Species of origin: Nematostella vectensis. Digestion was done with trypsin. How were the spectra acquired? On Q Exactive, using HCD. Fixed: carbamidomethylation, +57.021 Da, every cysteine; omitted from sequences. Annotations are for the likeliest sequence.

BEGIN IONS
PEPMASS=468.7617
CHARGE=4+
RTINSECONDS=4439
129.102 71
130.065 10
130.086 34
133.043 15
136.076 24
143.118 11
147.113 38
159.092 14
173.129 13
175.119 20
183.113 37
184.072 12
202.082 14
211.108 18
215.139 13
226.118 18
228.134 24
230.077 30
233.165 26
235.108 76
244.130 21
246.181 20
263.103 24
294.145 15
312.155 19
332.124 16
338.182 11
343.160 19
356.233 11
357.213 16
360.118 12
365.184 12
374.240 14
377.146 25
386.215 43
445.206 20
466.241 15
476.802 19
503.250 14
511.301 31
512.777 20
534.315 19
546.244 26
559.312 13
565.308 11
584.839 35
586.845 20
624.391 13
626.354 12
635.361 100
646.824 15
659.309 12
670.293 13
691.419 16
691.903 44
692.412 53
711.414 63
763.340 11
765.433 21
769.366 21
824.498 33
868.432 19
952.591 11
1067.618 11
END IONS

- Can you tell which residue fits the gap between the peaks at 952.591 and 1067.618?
  Subtraction gives 115.027, which matches the residue mass of aspartate (D) (115.027).

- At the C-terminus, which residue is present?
  The residue is lysine (K).

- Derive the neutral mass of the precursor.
  Taking the proton mass 1.00728 off the m/z and then multiplying by 4 gives 1871.018 Da.

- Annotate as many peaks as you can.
  147.113 [y1] | 246.181 [y2] | 374.240 [y3] | 511.301 [y4] | 711.414 [y6] | 824.498 [y7] | 952.591 [y8] | 476.802 [y8^2] | 1067.618 [y9] | 534.315 [y9^2] | 584.839 [y10^2] | 635.361 [y11^2] | 691.903 [y12^2] | 765.433 [y13^2] | 228.134 [b2] | 343.160 [b3] | 129.102 [y1-H2O] | 130.086 [y1-NH3] | 357.213 [y3-NH3] | 626.354 [y11-H2O^2] | 211.108 [b2-NH3] | 338.182 [int(SLH)] | 377.146 [int(NDF)] | 466.241 [int(SLHQ)]

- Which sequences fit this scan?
  LNDFITTDKISLHQVK
Certainty: confident, 99%

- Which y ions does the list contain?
  y1, y2, y3, y4, y6, y7, y8, y9, y10, y11, y12 and y13.

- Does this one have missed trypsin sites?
  Missed sites: 1, after K9.